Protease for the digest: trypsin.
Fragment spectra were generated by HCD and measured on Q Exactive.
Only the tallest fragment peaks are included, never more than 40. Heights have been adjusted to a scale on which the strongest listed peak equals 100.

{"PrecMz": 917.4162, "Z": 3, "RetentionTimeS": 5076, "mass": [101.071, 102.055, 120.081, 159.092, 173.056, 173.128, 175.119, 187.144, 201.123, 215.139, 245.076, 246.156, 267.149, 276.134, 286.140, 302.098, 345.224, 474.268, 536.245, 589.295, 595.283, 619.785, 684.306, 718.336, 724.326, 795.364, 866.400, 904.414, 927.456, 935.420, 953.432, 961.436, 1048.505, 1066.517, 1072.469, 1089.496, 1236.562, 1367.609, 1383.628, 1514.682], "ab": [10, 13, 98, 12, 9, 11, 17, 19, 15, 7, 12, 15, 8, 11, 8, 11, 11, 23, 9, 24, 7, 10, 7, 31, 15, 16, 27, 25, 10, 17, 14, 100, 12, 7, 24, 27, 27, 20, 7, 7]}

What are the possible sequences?
TLNEHEAASLGDEFFQGWEDEVAR
Probability: 0.99

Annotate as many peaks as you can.
* 175.119 = y1
* 246.156 = y2
* 345.224 = y3
* 474.268 = y4
* 589.295 = y5
* 718.336 = y6
* 904.414 = y7
* 961.436 = y8
* 1089.496 = y9
* 1236.562 = y10
* 1383.628 = y11
* 215.139 = b2
* 595.283 = b5
* 724.326 = b6
* 795.364 = b7
* 866.400 = b8
* 953.432 = b9
* 1066.517 = b10
* 619.785 = b12^2+
* 1367.609 = b13
* 684.306 = b13^2+
* 1514.682 = b14
* 1072.469 = y9-NH3
* 536.245 = y9-H2O^2+
* 935.420 = b9-H2O
* 1048.505 = b10-H2O
* 187.144 = a2
* 173.056 = int. GD
* 173.128 = int. SL-CO
* 201.123 = int. SL
* 245.076 = int. DE
* 276.134 = int. FQ
* 286.140 = int. LGD
* 302.098 = int. GDE
* 101.071 = imm(Q)
* 102.055 = imm(E)
* 120.081 = imm(F)
* 159.092 = imm(W)

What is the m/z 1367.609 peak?
Identity of m/z 1367.609: b13 - the first 13 residues (TLNEHEAASLGDE), charge 1+.

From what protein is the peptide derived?
LD28489p (CG17338, Q8MT77), residues 45 to 68.